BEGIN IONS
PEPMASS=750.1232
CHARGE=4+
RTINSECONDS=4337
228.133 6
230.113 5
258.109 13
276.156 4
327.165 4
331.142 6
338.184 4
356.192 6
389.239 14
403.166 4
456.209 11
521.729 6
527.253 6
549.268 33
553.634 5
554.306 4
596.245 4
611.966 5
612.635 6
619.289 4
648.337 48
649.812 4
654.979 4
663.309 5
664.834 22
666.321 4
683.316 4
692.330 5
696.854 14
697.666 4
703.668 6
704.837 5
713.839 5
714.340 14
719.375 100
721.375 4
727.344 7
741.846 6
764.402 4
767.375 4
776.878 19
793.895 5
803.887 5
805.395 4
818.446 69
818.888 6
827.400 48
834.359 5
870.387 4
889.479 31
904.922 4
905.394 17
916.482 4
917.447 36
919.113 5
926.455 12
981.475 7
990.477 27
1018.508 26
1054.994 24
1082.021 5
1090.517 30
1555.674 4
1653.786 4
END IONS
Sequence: NLQTVHANSSYTHVTPTQEAVAVC[Carbamidomethyl]LEK
Confidence: very high
PTMs: carbamidomethylation on C24 | Chemical formula: C128H205N37O44S | Calculated mass: 2996.4662 Da | Explained intensity: 75% | Observed mass: 2996.464 Da | Order not shown by the fragments: N1-L2, T4-A7, N8-H13, P16-T17, E26-K27
Interpreted peaks:
- y6, 719.375
- y7, 818.446
- y5, 648.337
- b15²⁺, 827.400
- b17-H2O²⁺, 917.447
- y4, 549.268
- y8, 889.479
- b20²⁺, 1090.517
- b18²⁺, 990.477
- y9, 1018.508
- b19²⁺, 1054.994
- b14²⁺, 776.878
- y3, 389.239
- int(QE), 258.109
- b17²⁺, 926.455
- int(PTQE), 456.209
- b18-H2O²⁺, 981.475
- b13²⁺, 727.344
- b2, 228.133
- b19³⁺, 703.668
- int(AVC[Carbamidomethyl]), 331.142
- b15-NH3²⁺, 818.888
- b3, 356.192
- int(QT), 230.113
- b15, 1653.786
- y2, 276.156
- int(C[Carbamidomethyl]LE), 403.166
- b3-H2O, 338.184
- b7, 764.402
- int(PTQ), 327.165
- b12-H2O²⁺, 649.812

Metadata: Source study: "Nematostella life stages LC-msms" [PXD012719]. Source organism: Nematostella vectensis. Enzymatic digestion was performed using trypsin. Spectra were recorded on Q Exactive using HCD fragmentation.